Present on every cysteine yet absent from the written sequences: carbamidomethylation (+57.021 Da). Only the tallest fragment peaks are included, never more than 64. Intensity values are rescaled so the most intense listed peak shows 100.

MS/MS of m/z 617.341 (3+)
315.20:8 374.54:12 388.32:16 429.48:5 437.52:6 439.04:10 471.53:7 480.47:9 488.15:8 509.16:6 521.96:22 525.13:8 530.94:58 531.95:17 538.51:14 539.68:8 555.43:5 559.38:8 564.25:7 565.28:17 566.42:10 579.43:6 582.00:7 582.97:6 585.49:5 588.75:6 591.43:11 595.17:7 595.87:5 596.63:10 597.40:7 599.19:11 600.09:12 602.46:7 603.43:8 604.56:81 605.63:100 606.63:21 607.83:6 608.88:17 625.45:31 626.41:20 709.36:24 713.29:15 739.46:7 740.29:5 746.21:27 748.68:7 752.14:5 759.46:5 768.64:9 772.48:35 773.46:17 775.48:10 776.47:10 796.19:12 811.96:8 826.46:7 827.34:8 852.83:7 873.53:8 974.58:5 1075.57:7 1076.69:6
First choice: HEAVQPITTTFPVNPAK
How sure: 99%
Not ruled out: nothing close
Chemical formula: C84H132N22O25 | Bond coverage: 8 of 16 | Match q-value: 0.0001 | Observed mass: 1849.001 Da | Residues whose order the peaks leave open: H1-Q5, P12-N14, P15-K17
Peaks accounted for: 604.56 is b(11)-H2O++, 530.94 is b(10)-H2O++, 772.48 is y(7)+, 625.45 is y(6)+, 565.28 is b(5)+, 773.46 is y(7)+ isotope, 388.32 is b(7)++, 538.51 is y(10)++, 439.04 is b(8)++, 775.48 is b(7)+, 768.64 is b(14)++, 480.47 is b(9)-H2O++, 488.15 is y(9)++, 315.20 is y(3)+, 873.53 is y(8)+, 1075.57 is y(10)+, 595.17 is y(11)++, 1076.69 is y(10)+ isotope, 974.58 is y(9)+

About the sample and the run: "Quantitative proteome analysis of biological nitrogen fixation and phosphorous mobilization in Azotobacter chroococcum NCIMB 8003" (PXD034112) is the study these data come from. Experimental condition: organism: Azotobacter chroococcum; strain: NCIMB 8003; material: cells. Protein cleavage by trypsin. Instrument and fragmentation method: Orbitrap Fusion, CID. The fragment scans are low resolution (about ±0.5 m/z).